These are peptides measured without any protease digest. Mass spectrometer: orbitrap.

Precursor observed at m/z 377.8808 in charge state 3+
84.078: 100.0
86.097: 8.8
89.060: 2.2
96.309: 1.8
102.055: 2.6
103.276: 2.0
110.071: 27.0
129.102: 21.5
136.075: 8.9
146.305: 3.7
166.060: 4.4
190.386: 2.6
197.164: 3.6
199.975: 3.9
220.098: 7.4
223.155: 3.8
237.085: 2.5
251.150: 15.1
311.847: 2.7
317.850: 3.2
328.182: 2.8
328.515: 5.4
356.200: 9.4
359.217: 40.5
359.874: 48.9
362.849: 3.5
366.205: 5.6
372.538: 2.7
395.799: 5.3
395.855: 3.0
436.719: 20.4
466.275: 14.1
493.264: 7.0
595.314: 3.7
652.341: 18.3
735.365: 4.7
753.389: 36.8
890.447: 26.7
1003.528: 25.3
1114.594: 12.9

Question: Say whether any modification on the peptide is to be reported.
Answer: Nope.

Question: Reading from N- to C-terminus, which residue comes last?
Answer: Y = tyrosine.

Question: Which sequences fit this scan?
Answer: KIHTGEKRY [99%]

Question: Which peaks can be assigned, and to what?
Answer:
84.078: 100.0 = ?
86.097: 8.8 = Imm-L/I
89.060: 2.2 = ?
96.309: 1.8 = ?
102.055: 2.6 = Imm-E
103.276: 2.0 = ?
110.071: 27.0 = Imm-H
129.102: 21.5 = ?
136.075: 8.9 = Imm-Y
146.305: 3.7 = ?
166.060: 4.4 = ?
190.386: 2.6 = ?
197.164: 3.6 = ?
199.975: 3.9 = ?
220.098: 7.4 = ?
223.155: 3.8 = ?
237.085: 2.5 = ?
251.150: 15.1 = ?
311.847: 2.7 = ?
317.850: 3.2 = ?
328.182: 2.8 = ?
328.515: 5.4 = ?
356.200: 9.4 = ?
359.217: 40.5 = ?
359.874: 48.9 = ?
362.849: 3.5 = ?
366.205: 5.6 = ?
372.538: 2.7 = ?
395.799: 5.3 = ?
395.855: 3.0 = ?
436.719: 20.4 = y7-H2O^2
466.275: 14.1 = y3
493.264: 7.0 = y8-H2O^2
595.314: 3.7 = y4
652.341: 18.3 = y5
735.365: 4.7 = y6-H2O
753.389: 36.8 = y6
890.447: 26.7 = y7
1003.528: 25.3 = y8
1114.594: 12.9 = ?

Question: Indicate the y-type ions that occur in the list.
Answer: y3, y4, y5, y6, y7 and y8.

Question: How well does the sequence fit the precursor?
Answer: Calculated m/z 377.8805 implies an error of +0.8 ppm.

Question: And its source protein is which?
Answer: Zinc finger protein 1 homolog (ZFP1, Q6P2D0), residues 316 to 324.

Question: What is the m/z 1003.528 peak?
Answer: The peak at m/z 1003.528 belongs to y8, i.e. the last 8 residues (IHTGEKRY), charge 1+.